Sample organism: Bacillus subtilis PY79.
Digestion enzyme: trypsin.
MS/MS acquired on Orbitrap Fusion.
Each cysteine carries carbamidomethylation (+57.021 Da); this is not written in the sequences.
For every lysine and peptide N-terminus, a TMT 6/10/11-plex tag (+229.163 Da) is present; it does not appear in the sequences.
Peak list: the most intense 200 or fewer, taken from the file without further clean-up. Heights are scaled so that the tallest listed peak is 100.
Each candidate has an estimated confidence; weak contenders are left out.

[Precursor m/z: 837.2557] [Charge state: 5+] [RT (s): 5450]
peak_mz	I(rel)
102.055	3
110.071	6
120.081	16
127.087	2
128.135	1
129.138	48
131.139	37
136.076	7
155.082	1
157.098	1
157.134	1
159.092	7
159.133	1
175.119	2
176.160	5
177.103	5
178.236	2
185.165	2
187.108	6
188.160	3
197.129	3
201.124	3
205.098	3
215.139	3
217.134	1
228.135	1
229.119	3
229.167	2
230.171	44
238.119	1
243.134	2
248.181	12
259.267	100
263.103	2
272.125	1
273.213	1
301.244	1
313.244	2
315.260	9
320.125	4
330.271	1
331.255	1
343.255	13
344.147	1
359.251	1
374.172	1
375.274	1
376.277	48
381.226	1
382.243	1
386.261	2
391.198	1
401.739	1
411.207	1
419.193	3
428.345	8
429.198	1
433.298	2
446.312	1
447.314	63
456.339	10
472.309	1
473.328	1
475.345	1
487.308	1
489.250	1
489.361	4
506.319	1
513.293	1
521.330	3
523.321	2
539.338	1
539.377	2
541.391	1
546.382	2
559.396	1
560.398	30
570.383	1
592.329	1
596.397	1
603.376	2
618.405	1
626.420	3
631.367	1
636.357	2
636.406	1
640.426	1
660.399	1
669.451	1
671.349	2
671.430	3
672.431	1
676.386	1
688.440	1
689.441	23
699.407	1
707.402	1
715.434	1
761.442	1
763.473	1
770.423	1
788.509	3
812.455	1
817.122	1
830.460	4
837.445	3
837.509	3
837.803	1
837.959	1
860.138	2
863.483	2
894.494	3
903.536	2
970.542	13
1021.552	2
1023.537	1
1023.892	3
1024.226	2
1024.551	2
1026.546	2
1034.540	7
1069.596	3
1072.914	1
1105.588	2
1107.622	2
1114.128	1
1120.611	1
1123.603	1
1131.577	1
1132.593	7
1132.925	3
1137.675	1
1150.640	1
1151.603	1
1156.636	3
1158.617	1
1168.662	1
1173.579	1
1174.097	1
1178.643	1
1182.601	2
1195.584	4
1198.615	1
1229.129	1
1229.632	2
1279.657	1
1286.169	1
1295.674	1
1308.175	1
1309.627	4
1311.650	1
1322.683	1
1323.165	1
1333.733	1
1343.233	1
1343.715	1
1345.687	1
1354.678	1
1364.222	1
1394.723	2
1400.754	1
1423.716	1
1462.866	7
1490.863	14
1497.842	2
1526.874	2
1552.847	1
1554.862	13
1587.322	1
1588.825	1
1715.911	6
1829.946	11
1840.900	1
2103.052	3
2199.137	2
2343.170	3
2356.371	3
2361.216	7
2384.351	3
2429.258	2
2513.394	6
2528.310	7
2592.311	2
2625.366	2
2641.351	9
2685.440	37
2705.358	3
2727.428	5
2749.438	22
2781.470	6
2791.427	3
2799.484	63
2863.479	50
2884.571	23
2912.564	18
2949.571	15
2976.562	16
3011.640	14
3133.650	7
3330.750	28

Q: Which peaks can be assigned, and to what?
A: 2799.484 -> b19-CH4SO; 447.314 -> y2; 2863.479 -> b19; 129.138 -> tag reporter; 376.277 -> y1; 230.171 -> whole tag; 2685.440 -> b18-CH4SO; 131.139 -> tag reporter; 560.398 -> y3; 3330.750 -> b24-CH4SO; 689.441 -> y4; 2749.438 -> b18; 2912.564 -> b20-CH4SO; 120.081 -> F immonium; 2976.562 -> b20; 1490.863 -> b10-CH4SO; 3011.640 -> b21-CH4SO; 1554.862 -> b10; 970.542 -> b8-CH4SO; 343.255 -> b1; 456.339 -> b2; 315.260 -> a1; 428.345 -> a2; 1034.540 -> b8; 136.076 -> Y immonium; 2513.394 -> b16-CH4SO; 320.125 -> int GFD; 830.460 -> b6-H2O; 2384.351 -> b15-CH4SO; 671.430 -> y4-H2O; 894.494 -> int PFEYK; 788.509 -> y5; 102.055 -> E immonium; 419.193 -> int IM(ox)GT; 1526.874 -> a10; 603.376 -> b3; 1107.622 -> y8; 539.377 -> b3-CH4SO; 903.536 -> y6; 636.357 -> int DYK; 128.135 -> tag reporter; 1023.537 -> int PFEYKE; 761.442 -> b5; 344.147 -> int DVE; 672.431 -> y4-H2O isotope; 660.399 -> b4; 374.172 -> int PFE; 596.397 -> b4-CH4SO; 359.251 -> y1-NH3

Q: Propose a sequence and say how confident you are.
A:
  LIM(ox)GTSADYKPFEYKEGDNIVGFDVELAK, probability 99%

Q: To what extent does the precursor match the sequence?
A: Calculation gives m/z 837.2556, hence an error of +0.1 ppm.

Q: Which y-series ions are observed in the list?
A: y1, y2, y3, y4, y5, y6 and y8.